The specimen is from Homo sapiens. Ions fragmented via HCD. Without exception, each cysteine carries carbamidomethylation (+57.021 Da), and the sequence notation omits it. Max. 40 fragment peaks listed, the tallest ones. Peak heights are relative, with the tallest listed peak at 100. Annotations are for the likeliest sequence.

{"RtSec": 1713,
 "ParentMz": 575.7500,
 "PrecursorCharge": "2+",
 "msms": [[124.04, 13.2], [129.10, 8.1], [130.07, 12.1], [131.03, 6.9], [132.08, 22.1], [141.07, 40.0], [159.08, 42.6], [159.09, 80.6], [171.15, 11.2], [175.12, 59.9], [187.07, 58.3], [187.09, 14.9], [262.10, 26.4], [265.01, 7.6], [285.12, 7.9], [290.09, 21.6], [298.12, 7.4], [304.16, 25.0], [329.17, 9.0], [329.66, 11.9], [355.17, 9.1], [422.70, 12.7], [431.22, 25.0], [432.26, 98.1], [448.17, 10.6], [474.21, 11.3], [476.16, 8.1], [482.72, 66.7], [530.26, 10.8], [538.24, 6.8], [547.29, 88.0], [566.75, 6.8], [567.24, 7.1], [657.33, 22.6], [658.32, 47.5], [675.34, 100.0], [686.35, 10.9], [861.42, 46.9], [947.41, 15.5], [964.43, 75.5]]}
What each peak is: 175.12 is y1; 304.16 is y2; 432.26 is y3; 547.29 is y4; 675.34 is y5; 861.42 is y6; 431.22 is y6++; 476.16 is b3; 530.26 is y4-NH3; 657.33 is y5-H2O; 658.32 is y5-NH3; 329.17 is y5-H2O++; 329.66 is y5-NH3++; 422.70 is y6-NH3++; 448.17 is a3; 566.75 is precursor-H2O++; 567.24 is precursor-NH3++; 159.09 is imm W
Putative peptide: ECWQDKER
Estimated confidence: almost certain
Mods: only the fixed ones; Molecular formula: C47H71N15O17S; Monoisotopic mass: 1149.4873 Da; Mass error: -1.6 ppm; Explained intensity: 57%; Backbone bonds with an ion: 6 of 7; Source protein: Phenylethanolamine N-methyltransferase (PNMT, P11086); Location: 138-145; Protein's organism: Homo sapiens; Neutral mass: 1149.485 Da